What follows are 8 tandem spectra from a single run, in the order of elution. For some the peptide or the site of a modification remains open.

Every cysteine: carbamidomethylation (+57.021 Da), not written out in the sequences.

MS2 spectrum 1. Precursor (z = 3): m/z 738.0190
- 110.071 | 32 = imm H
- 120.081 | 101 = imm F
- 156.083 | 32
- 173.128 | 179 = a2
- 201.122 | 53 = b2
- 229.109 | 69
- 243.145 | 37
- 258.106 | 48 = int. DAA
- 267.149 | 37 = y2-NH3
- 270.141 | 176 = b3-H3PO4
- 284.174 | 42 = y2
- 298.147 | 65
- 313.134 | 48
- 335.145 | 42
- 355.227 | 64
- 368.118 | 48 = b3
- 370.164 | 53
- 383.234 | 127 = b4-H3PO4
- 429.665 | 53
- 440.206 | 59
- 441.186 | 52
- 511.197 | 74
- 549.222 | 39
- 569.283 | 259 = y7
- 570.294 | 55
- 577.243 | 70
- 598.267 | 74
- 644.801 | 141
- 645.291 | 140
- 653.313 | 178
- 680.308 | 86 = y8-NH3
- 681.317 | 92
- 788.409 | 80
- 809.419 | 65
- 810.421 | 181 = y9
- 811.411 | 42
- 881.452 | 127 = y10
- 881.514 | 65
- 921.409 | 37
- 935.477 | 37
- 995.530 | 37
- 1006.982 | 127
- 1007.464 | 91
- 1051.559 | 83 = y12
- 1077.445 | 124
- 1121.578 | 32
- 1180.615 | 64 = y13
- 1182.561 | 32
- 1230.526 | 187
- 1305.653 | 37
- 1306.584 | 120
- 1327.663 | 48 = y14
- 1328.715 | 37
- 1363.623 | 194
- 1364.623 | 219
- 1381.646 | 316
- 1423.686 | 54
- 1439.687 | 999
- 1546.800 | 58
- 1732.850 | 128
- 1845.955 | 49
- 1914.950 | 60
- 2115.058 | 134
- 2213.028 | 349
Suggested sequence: SLS[Phospho]LDAAFFEGLALQGGGGGHK (80%); or S[Phospho]LSLDAAFFEGLALQGGGGGHK (10%)

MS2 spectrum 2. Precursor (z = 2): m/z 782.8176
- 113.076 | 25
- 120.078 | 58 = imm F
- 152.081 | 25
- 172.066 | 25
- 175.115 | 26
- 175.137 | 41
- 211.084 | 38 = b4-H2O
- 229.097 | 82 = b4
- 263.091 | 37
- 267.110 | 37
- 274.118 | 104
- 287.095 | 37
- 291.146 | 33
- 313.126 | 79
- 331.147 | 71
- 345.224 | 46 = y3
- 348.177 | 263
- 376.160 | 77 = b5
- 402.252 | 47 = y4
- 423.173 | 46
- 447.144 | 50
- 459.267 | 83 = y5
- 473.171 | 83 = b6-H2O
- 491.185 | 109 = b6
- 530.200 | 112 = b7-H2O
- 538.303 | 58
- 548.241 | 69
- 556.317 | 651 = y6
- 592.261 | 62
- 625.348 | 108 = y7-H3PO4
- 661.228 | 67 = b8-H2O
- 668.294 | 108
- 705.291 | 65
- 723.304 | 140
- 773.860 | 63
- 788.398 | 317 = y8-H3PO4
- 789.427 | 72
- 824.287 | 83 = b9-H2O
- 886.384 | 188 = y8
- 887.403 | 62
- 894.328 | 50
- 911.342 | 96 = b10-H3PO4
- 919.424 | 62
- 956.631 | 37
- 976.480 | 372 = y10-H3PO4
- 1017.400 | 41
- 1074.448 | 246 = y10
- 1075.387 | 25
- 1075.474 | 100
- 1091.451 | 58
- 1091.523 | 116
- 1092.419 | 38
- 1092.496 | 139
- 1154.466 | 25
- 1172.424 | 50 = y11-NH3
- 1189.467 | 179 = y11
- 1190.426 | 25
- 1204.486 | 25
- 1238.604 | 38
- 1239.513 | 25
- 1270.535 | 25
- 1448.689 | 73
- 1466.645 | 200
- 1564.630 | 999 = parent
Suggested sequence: GGGGFDGMYS[Phospho]PGGGLR (99%)

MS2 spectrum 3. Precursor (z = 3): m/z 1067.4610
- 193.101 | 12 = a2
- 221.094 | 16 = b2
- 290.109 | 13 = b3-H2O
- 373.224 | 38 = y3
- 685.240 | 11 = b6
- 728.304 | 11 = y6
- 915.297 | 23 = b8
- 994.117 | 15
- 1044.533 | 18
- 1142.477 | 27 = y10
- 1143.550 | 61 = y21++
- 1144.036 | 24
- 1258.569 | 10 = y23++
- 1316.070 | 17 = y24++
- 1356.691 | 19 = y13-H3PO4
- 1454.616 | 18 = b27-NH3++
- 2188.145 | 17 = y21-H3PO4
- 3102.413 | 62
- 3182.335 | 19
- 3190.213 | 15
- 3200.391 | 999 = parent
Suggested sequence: GYSFDDDDPFGTGPFKPSKPSTETSS[Phospho]PTR (65%); or GYSFDDDDPFGTGPFKPSKPSTETS[Phospho]SPTR (15%); or GYSFDDDDPFGTGPFKPSKPSTET[Phospho]SSPTR (10%)

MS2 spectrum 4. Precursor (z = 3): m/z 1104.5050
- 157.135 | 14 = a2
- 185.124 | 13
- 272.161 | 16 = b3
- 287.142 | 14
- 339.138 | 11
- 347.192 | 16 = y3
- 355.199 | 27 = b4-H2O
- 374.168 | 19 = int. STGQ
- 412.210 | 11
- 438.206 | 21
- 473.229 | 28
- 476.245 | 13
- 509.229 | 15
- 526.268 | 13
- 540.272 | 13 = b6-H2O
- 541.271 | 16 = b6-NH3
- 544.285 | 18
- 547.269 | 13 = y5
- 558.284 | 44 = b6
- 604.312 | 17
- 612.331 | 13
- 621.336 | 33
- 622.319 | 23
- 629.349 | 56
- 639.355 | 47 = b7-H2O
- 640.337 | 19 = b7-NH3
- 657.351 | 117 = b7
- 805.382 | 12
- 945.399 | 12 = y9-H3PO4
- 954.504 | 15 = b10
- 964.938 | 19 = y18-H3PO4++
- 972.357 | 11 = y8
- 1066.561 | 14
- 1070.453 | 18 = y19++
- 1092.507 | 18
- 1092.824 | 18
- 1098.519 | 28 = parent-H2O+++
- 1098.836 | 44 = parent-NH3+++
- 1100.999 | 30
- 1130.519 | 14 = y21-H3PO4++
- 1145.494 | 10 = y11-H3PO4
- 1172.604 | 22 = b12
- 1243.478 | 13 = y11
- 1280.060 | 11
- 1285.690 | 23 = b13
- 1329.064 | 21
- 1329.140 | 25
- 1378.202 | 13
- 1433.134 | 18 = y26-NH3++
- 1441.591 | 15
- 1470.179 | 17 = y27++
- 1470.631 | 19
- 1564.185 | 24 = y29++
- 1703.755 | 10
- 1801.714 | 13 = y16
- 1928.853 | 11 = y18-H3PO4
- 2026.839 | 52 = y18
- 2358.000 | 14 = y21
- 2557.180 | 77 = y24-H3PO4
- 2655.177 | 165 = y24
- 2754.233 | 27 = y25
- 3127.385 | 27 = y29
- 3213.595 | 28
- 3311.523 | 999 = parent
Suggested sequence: ALSTGQVPAEFALPKPDTNMAEAS[Phospho]EEAEAEK (90%)

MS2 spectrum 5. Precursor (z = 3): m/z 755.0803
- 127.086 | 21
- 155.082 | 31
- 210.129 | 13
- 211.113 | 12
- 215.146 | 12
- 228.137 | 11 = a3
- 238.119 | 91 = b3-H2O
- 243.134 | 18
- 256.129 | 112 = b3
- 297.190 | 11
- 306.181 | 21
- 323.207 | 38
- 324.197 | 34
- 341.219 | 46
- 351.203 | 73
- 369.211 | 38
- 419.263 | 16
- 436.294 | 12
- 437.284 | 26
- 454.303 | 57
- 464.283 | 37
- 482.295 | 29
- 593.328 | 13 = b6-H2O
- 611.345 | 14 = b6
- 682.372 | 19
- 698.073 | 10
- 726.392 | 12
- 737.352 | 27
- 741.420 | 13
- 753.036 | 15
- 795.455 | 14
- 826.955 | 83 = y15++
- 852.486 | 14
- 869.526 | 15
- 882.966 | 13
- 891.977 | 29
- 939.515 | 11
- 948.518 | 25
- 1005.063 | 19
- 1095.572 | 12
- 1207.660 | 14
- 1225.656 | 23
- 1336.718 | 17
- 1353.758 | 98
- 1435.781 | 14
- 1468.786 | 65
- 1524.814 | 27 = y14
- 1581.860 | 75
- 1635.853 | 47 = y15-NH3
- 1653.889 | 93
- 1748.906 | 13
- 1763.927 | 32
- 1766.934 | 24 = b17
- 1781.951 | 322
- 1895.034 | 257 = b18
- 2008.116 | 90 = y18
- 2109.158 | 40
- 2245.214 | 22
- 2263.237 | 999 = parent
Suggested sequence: [Acetyl]-GGVELLQRGRPGGPRHGQPPR (90%)

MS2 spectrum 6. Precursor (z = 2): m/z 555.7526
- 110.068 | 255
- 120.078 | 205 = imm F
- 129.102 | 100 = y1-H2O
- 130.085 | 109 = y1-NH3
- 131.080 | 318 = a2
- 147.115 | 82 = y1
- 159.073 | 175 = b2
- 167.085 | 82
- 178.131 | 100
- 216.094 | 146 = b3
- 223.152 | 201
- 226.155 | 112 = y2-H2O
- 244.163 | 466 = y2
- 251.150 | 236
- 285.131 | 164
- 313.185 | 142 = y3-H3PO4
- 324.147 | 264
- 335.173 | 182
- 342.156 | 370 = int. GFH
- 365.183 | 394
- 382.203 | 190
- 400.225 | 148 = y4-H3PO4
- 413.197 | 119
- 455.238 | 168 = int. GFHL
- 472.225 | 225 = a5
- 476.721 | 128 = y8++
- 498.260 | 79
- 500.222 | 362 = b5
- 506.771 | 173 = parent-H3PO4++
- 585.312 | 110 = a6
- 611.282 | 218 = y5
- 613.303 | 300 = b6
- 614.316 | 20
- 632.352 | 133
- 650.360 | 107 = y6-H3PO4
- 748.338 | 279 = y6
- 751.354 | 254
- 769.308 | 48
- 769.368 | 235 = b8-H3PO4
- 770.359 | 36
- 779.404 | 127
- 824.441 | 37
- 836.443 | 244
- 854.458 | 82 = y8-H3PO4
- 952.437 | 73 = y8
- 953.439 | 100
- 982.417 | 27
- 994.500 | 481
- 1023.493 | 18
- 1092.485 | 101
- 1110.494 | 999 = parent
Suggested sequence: SAGFHLSS[Phospho]PK (95%)

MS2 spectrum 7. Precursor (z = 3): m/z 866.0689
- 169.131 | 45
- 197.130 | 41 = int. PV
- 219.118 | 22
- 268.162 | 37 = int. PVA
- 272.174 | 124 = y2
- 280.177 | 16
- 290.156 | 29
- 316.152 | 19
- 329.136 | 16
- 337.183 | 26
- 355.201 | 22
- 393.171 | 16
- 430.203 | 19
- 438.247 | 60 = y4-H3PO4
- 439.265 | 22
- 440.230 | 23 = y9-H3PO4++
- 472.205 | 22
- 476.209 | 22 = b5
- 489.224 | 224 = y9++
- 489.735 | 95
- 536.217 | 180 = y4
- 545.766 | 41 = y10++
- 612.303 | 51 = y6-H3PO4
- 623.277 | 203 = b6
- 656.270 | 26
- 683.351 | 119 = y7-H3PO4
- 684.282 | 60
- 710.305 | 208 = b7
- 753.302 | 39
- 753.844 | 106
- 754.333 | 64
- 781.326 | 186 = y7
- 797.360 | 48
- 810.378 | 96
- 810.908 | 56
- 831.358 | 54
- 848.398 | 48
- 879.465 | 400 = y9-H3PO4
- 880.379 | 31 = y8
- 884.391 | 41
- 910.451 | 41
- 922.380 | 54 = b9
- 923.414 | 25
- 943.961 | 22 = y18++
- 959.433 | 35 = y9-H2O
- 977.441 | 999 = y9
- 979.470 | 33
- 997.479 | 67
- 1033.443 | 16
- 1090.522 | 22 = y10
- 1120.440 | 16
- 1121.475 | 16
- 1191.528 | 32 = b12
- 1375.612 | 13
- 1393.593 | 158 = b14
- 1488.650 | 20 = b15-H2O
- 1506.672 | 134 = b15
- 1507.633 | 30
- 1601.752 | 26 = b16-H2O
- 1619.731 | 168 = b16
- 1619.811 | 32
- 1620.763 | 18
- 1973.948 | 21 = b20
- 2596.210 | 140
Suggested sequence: FAAADFSPDPTASDLLPVASSPS[Phospho]PR (98%)

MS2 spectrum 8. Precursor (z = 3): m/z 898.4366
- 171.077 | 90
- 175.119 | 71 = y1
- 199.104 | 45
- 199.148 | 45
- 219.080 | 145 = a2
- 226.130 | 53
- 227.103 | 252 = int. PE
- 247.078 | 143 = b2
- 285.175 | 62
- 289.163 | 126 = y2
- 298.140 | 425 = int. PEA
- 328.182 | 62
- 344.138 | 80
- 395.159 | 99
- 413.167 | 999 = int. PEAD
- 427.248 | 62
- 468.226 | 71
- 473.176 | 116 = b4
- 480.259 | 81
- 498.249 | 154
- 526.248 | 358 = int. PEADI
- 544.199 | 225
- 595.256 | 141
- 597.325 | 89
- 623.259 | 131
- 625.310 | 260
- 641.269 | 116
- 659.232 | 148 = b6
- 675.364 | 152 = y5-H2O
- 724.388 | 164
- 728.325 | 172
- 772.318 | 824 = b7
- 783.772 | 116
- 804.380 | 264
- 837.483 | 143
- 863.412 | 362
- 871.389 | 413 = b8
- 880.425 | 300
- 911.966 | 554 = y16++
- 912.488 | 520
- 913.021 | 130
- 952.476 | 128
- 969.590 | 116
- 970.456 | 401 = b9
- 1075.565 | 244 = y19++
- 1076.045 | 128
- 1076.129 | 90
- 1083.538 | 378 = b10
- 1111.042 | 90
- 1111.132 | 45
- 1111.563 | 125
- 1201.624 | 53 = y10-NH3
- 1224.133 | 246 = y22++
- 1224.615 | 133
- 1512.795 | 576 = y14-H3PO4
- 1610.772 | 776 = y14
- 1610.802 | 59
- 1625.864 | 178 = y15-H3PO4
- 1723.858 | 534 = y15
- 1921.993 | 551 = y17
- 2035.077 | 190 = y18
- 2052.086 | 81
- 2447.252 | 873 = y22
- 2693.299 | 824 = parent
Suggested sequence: DMPEADIVVLPAGS[Phospho]PVTLDFRTNR (50%); or DMPEADIVVLPAGSPVTLDFRT[Phospho]NR (35%); or DMPEADIVVLPAGSPVT[Phospho]LDFRTNR (5%)

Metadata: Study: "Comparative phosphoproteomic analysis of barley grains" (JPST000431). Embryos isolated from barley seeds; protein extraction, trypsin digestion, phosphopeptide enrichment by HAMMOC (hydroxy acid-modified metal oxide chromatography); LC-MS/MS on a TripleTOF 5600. The sample: organism: Hordeum vulgare; material: seed embryo; extract: phosphopeptide enrichment (HAMMOC). For digestion, trypsin was used. The instrument was TripleTOF 5600.